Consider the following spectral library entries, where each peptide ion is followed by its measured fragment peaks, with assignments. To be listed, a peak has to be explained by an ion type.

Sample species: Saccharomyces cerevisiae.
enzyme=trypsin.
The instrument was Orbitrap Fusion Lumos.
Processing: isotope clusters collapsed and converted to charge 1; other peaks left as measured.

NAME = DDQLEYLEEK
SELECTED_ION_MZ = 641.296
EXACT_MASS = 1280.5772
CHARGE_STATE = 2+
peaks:
203.066/22.47 a2
213.051/3.54 b2-H2O
214.155/3.44 int. QL-CO
215.139/2.38 int. LE-CO
225.124/3.31 int. LE-H2O
231.061/37.11 b2
242.150/3.45 int. QL
243.134/11.45 int. LE
244.093/8.25 int. DQ
258.145/17.98 y2-H2O
276.155/32.06 y2
293.114/5.77 int. EY
341.109/9.76 b3-H2O
342.094/3.70 b3-NH3
354.167/6.02 int. LEE-H2O
359.120/50.59 b3
372.177/3.99 int. LEE
387.188/34.96 y3-H2O
405.197/40.58 y3
444.210/2.21 a4
454.195/1.65 b4-H2O
455.178/1.54 b4-NH3
472.205/9.47 b4
500.271/1.67 y4-H2O
518.282/33.28 y4
535.240/5.40 int. EYLE
583.239/1.22 b5-H2O
584.222/1.31 b5-NH3
601.247/4.84 b5
663.336/2.10 y5-H2O
681.346/68.80 y5
764.310/2.45 b6
792.378/25.02 y6-H2O
810.388/100.00 y6
905.459/2.68 y7-H2O
923.472/82.81 y7
1033.521/25.37 y8-H2O
1034.503/22.55 y8-NH3
1051.530/12.55 y8
Match probability: 0.99